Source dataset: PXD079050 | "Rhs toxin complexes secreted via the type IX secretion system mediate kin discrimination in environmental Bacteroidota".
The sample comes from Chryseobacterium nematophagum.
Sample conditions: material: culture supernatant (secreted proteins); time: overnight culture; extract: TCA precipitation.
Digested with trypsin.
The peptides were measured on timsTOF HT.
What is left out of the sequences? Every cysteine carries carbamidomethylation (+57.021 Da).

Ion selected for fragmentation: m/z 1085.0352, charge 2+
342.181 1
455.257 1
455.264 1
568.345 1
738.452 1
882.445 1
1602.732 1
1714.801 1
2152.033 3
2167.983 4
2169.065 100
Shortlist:
1. NVQIIGLSMDTDKNSYTNR, probability 0.90
Formula: C90H149N27O33S
Calculated monoisotopic mass: 2168.0532 Da
Mass error: +1.2 ppm
Backbone bonds with an ion: 5 of 18
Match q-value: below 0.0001
Protein match: TlpA family protein disulfide reductase (D1632_04710, A0A3M7LEG8)
Protein positions: 353-371
Protein's organism: Chryseobacterium nematophagum
Fragment matches:
m/z 2169.065: p
m/z 342.181: b3
m/z 738.452: b7
m/z 1714.801: y15
m/z 455.264: b4
m/z 882.445: y7
m/z 568.345: b5